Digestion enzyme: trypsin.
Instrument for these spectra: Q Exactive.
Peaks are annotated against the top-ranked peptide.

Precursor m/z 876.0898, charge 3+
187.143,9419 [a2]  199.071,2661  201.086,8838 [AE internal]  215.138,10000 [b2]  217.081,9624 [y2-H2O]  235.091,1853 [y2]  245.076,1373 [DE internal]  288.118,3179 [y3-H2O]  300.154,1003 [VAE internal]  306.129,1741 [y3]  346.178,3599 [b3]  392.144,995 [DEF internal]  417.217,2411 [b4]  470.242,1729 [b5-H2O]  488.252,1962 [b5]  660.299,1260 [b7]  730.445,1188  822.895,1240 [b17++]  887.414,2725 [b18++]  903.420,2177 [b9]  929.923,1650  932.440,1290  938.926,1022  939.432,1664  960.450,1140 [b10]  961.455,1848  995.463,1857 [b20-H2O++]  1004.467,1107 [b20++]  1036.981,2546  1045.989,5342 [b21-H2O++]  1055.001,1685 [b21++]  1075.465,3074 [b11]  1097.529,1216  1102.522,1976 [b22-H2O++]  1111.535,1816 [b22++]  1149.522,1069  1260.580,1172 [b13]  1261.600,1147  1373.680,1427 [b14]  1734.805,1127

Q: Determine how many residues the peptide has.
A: It contains 26 residues.

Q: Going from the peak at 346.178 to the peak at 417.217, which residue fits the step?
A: With a residue mass of 71.037, alanine (A) matches the gap of 71.039.

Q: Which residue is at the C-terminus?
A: S (serine).

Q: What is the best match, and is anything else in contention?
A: TLMAAGDKDGDGKIGVDEFSTLVAES, 99%

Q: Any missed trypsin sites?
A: 2 (after K8 and K13).

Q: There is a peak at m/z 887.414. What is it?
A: For m/z 887.414, the assignment is b18++: the first 18 residues (TLMAAGDKDGDGKIGVDE), charge 2+.

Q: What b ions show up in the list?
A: b2, b3, b4, b5, b7, b9, b10, b11, b13, b14, b17, b18, b20, b21 and b22.